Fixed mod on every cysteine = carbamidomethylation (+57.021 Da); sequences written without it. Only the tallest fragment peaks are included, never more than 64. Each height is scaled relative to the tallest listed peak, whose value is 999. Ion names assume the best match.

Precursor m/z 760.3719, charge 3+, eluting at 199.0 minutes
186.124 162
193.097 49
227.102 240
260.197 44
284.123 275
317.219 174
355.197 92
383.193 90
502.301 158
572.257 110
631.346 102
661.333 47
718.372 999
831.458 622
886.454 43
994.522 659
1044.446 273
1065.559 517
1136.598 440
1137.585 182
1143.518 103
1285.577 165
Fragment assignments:
186.124 internal KG
227.102 internal PE
260.197 y2
284.123 b3-NH3
317.219 y3
383.193 internal PEGV
502.301 y5
572.257 b12^2+
631.346 y6
718.372 y7
831.458 y8
994.522 y9
1044.446 b11
1065.559 y10
1136.598 y11
1143.518 b12
1285.577 b14
Best candidate: GDKGMNASPEGVAAYLSENAGKL
Conf.: 0.90
Theoretical neutral mass: 2278.0900 Da
Error: +1.7 ppm
Matched intensity: 93%
Bonds covered: 10 of 22
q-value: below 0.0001
Protein match: Thioredoxin peroxidase (tsaA, Q88NW9)
Position in protein: 178-200

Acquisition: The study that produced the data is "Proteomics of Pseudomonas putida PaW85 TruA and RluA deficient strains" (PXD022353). Sample: Pseudomonas putida KT2440. Conditions of this sample: strain: PaW85 (KT2440 isogenic); material: whole cells; genotype: truA deletion; medium: M9 glucose + casamino acids; time: mid-log phase. Digestion protease: trypsin. Measured on LTQ Orbitrap XL.